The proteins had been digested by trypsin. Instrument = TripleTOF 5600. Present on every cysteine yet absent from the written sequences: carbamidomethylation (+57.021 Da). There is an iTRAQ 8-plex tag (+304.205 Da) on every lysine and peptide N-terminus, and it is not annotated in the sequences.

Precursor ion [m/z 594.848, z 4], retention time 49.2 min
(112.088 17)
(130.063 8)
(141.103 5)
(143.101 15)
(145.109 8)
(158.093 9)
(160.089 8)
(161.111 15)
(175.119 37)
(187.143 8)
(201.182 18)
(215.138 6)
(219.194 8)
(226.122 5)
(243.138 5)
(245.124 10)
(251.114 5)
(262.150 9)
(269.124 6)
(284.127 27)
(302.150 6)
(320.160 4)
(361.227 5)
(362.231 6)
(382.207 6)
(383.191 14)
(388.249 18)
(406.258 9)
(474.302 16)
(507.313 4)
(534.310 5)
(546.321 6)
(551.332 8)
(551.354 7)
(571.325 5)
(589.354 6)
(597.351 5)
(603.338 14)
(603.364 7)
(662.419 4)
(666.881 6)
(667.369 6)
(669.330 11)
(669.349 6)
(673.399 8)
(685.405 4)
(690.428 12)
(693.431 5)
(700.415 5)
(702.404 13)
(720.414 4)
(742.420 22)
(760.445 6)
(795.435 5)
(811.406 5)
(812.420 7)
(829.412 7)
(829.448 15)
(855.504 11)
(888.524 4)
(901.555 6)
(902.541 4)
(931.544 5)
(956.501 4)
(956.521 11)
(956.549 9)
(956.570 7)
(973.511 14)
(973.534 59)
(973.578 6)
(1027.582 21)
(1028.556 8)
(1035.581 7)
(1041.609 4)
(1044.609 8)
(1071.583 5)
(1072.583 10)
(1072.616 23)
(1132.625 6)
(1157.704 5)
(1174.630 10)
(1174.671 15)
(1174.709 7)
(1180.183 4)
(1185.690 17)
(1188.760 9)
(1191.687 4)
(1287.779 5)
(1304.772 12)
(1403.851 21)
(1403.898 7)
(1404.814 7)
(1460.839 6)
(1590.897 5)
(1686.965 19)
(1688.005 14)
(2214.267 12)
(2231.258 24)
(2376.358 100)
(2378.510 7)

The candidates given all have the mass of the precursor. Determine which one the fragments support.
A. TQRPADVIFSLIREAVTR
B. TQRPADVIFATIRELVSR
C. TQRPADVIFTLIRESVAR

(B)
Per candidate, the matched b and y ions number 13 for A, 18 for B and 13 for C.

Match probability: 99%
Matched peaks: [(112.088, "Imm-R-NH3"), (158.093, "y1-NH3"), (175.119, "y1"), (245.124, "y2-NH3"), (262.150, "y2"), (302.150, "internal FAT-H2O"), (320.160, "internal FAT"), (383.191, "internal PADV"), (406.258, "b1"), (474.302, "y4"), (534.310, "b2"), (603.338, "y5"), (662.419, "a3"), (666.881, "b9++"), (673.399, "b3-NH3"), (690.428, "b3"), (702.404, "b10++"), (742.420, "y6-NH3"), (855.504, "y7-NH3"), (956.501, "b6-NH3"), (956.549, "y8-NH3"), (973.534, "b6"), (973.578, "y8"), (1027.582, "y9-NH3"), (1044.609, "y9"), (1072.616, "b7"), (1174.671, "y10-NH3"), (1185.690, "b8"), (1191.687, "y10"), (1304.772, "y11"), (1403.851, "y12"), (1686.965, "y15"), (2376.358, "precursor")]